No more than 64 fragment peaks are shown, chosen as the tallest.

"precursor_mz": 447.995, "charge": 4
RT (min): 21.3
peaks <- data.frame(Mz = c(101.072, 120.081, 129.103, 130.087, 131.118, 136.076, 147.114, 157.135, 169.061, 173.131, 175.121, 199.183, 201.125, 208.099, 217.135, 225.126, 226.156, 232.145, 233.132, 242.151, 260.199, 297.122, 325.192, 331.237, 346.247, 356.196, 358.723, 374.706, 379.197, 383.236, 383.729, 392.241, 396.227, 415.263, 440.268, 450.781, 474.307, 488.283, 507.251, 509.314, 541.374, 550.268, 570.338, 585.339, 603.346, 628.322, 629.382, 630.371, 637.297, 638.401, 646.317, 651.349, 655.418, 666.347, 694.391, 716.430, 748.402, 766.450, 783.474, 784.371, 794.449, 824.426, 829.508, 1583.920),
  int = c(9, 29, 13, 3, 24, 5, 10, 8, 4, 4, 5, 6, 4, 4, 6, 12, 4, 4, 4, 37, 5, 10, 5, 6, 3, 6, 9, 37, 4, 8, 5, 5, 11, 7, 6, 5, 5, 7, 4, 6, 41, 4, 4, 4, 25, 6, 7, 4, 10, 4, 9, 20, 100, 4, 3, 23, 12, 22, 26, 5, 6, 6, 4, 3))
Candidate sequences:
- EGQPKDFSAIIEQAKK [probable]
Mods: none
Molecular formula: C79H129N21O26
Intensity explained: 25%
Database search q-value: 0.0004
From protein: Hydroxylamine reductase (hcp, A0A8S0W699)
Measured neutral mass: 1787.951 Da
Residues the ladder does not order: E1-S8, A14-K15
Ion assignments: 147.114 -> y1; 346.247 -> y3; 474.307 -> y4; 603.346 -> y5; 716.430 -> y6; 358.723 -> y6(2+); 829.508 -> y7; 415.263 -> y7(2+); 450.781 -> y8(2+); 129.103 -> y1-18; 130.087 -> y1-17; 585.339 -> y5-18; 169.061 -> b2-18; 297.122 -> b3-18; 637.297 -> b6-18; 784.371 -> b7-18; 101.072 -> immonium Q; 120.081 -> immonium F
Another precursor seems to contribute: LQNPLALK/2 at m/z 448.78, with 242.151 -> b2; 260.199 -> y2; 331.237 -> y3; 356.196 -> b3; 541.374 -> y5; 655.418 -> y6; 783.474 -> y7

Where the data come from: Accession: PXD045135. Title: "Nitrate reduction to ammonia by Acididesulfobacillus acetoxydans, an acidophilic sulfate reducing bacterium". Organism(s): Acididesulfobacillus acetoxydans. Conditions of this sample: strain: DSM 29876; material: cells; medium: anoxic basal medium with glycerol and yeast extract; time: mid-exponential phase; treatment: nitrate as electron acceptor (20 mM nitrate). Cleavage enzyme: trypsin. The instrument was Orbitrap Exploris 480, and the fragmentation method was HCD.